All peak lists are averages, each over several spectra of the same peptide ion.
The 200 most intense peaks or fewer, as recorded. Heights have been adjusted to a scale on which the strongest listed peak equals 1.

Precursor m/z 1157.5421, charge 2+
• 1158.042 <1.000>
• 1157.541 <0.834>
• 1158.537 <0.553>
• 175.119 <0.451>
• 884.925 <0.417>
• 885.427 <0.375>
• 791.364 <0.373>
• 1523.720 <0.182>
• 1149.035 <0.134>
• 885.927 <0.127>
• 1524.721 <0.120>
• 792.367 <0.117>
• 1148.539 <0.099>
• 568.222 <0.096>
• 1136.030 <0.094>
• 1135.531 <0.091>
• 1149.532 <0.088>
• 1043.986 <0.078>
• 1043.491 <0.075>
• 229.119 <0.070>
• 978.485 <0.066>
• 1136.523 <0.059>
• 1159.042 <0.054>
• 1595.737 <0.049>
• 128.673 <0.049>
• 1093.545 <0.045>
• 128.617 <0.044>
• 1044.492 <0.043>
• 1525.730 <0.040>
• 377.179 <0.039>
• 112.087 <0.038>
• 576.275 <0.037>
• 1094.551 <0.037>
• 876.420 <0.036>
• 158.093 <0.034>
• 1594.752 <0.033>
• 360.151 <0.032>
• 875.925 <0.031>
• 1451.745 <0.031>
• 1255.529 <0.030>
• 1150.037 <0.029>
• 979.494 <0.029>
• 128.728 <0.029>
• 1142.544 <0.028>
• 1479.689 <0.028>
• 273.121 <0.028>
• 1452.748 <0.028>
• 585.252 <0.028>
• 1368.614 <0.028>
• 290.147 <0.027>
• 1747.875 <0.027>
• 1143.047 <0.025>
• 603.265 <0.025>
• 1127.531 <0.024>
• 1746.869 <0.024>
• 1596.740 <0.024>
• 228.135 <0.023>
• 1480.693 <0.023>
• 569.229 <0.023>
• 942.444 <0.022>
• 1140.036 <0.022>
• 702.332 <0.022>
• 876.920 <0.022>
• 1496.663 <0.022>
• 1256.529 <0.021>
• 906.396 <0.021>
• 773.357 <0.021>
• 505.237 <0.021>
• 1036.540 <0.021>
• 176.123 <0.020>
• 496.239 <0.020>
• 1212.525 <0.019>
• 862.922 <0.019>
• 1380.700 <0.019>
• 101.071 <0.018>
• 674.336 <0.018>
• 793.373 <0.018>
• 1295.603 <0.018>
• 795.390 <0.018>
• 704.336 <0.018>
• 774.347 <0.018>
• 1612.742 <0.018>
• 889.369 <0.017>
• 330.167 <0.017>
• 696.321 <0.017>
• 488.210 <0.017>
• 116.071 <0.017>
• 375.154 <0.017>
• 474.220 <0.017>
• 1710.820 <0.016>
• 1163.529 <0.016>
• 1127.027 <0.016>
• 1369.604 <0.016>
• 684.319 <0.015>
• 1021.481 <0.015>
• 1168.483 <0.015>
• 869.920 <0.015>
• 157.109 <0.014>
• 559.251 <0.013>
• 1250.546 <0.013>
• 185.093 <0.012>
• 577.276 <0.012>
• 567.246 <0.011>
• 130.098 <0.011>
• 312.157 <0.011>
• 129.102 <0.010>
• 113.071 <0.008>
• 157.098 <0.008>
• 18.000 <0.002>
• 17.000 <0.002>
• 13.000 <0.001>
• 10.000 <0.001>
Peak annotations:
mz,ion
101.07,imm(Q)
112.09,imm(R-17)
129.10,int. GV-28
157.10,int. GV
157.11,y(1)-18
158.09,y(1)-17
175.12,y(1)
176.12,y(1)+i
228.14,int. VQ
229.12,b(2)
273.12,y(2)-17
290.15,y(2)
312.16,b(3)-18
330.17,b(3)
360.15,y(3)-17
377.18,y(3)
488.21,y(4)-17
505.24,y(4)
559.25,y(5)-17
568.22,b(5)
569.23,b(5)+i
576.28,y(5)
577.28,y(5)+i
704.34,y(6)
773.36,y(7)-18
774.35,y(7)-18+i
791.36,y(7)
792.37,y(7)+i
793.37,y(7)+2i
889.37,y(8)-17
906.40,y(8)
942.44,y(18)^2
1043.49,y(20)^2
1043.99,y(20)^2+i
1044.49,y(20)^2+2i
1148.54,precursor-18^2
1149.04,precursor-18^2+i
1149.53,precursor-18^2+2i
1150.04,precursor-18^2+3i
1157.54,precursor^2
1158.04,precursor^2+i
1158.54,precursor^2+2i
1159.04,precursor^2+3i
1163.53,y(11)
1523.72,b(15)
1524.72,b(15)+i
1525.73,b(15)+2i
1746.87,y(17)
1747.88,y(17)+i
Sequences that fit: {"VETTDGVVQLSGTVDSQAQSDR + a sodium ion in place of a proton (+21.982 Da) (site open)": "near certain, 99%"}
From protein: Osmotically-inducible protein Y (osmY, P0AFH8)
Position in protein: 159-180

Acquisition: Organism of origin: Escherichia coli. Fragmentation mode: HCD.